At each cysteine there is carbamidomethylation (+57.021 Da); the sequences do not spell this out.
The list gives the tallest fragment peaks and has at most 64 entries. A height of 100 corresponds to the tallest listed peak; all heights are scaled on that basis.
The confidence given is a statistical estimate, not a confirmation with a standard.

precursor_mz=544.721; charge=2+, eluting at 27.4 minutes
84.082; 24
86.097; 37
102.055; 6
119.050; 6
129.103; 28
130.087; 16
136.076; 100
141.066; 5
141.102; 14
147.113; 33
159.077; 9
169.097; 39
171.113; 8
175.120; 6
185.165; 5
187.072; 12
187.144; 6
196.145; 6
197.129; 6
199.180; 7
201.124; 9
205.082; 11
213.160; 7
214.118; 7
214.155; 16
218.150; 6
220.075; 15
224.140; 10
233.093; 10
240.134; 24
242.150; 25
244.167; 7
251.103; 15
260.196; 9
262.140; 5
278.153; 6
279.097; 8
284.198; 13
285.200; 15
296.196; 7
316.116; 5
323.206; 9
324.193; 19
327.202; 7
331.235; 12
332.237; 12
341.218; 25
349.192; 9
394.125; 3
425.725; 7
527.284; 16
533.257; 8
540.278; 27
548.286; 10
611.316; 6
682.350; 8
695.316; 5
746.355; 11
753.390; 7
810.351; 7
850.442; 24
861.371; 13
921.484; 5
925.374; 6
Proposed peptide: YDDM(ox)AQAMK
Chance of being right: 99%
Competing matches: -
Modified residues: oxidation on M4
Formula: C44H69N11O17S2
Calculated monoisotopic mass: 1087.4314 Da
Intensity explained: 34%
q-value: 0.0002
Organism: Drosophila melanogaster
Residues whose order the peaks leave open: A5-Q6
Explained peaks: 84.082: Imm-K-NH3, 129.103: y1-H2O, 130.087: y1-NH3, 136.076: Imm-Y, 147.113: y1, 251.103: a2, 278.153: y2, 279.097: b2, 349.192: y3, 394.125: b3, 548.286: y5, 695.316: y6, 746.355: y7-CH4SO, 810.351: y7, 861.371: y8-CH4SO, 925.374: y8

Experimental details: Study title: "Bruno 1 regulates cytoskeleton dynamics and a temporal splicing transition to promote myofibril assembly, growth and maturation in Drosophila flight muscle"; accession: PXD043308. The sample was obtained from Drosophila melanogaster. Experimental condition: material: flight muscle. Digestion enzyme: trypsin. The mass spectrometer used was Q Exactive HF, with HCD as the fragmentation method.